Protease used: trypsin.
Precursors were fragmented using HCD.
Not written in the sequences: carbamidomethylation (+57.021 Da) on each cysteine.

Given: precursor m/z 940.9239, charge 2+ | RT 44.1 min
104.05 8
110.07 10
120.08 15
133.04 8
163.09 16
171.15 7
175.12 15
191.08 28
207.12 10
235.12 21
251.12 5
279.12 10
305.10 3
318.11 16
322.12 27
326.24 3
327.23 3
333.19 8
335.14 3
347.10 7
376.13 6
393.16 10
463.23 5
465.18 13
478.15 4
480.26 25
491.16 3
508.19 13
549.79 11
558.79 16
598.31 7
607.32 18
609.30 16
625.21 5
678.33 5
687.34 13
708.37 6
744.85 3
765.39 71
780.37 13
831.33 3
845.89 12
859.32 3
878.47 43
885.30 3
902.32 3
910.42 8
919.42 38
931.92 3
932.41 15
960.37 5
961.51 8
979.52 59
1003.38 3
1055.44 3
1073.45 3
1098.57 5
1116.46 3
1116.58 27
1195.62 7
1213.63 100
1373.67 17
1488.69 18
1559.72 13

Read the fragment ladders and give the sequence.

Since the precursor at m/z 940.9239 has charge 2+, its neutral mass is 1879.833 Da.

y series read C-terminus first; origin at water plus a proton (19.018):
y1 175.12: +156.10 = R
y3 333.19: +158.07 = a mass that would fit A + S, or G + T
y4 480.26: +147.07 = F
y5 609.30: +129.04 = E
y6 708.37: +99.07 = V
y7 765.39: +57.02 = G
y8 878.47: +113.08 = L/I
y9 979.52: +101.05 = T
y10 1116.58: +137.06 = H
y11 1213.63: +97.05 = P
y12 1373.67: +160.04 = C(+57.02)
y13 1488.69: +115.02 = D
y14 1559.72: +71.03 = A
Delta (MH+ - last y): 321.12 = residues not identified by this step

The b ions, taken from the N-terminus, build up from a proton (1.007):
b1 191.08: +190.07 = F with the terminal +43.01
b2 322.12: +131.04 = M
b3 393.16: +71.04 = A
b4 508.19: +115.03 = D
b(n) 902.32: +394.13 = residues not identified by this step
b(n) 1003.38: +101.06 = T
b(n) 1116.46: +113.08 = L/I

Result: [+43.0058]-FMADCPHTLGVEF<158.07>R, incomplete where a mass is shown. I and L are not distinguished.

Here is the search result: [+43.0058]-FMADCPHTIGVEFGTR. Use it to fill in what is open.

158.07 = GT (calculated 158.069)
The peptide's calculated mass is 1879.835 Da.

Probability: 0.85
Ion assignments: 175.12 -> y1 +R; 333.19 -> y3 +GT; 480.26 -> y4 +F; 609.30 -> y5 +E; 708.37 -> y6 +V; 765.39 -> y7 +G; 878.47 -> y8 +I; 979.52 -> y9 +T; 1116.58 -> y10 +H; 558.79 -> y10²⁺; 1213.63 -> y11 +P; 607.32 -> y11²⁺; 1373.67 -> y12 +C; 687.34 -> y12²⁺; 1488.69 -> y13 +D; 744.85 -> y13²⁺; 1559.72 -> y14 +A; 780.37 -> y14²⁺; 845.89 -> y15²⁺ +M; 191.08 -> b1 +[+43.0058]-F; 322.12 -> b2 +M; 393.16 -> b3 +A; 508.19 -> b4 +D; 902.32 -> b7 +CPH; 1003.38 -> b8 +T; 1116.46 -> b9 +I; 463.23 -> y4-NH3; 961.51 -> y9-H2O; 1098.57 -> y10-H2O; 549.79 -> y10-H2O²⁺; 1195.62 -> y11-H2O; 598.31 -> y11-H2O²⁺; 678.33 -> y12-H2O²⁺; 163.09 -> a1; 931.92 -> precursor-H2O²⁺; 932.41 -> precursor-NH3²⁺; 207.12 -> internal PH-CO; 235.12 -> internal PH; 318.11 -> internal MAD; 347.10 -> internal ADC; 478.15 -> internal MADC; 104.05 -> imm(M); 110.07 -> imm(H); 120.08 -> imm(F); 133.04 -> imm(C(cam))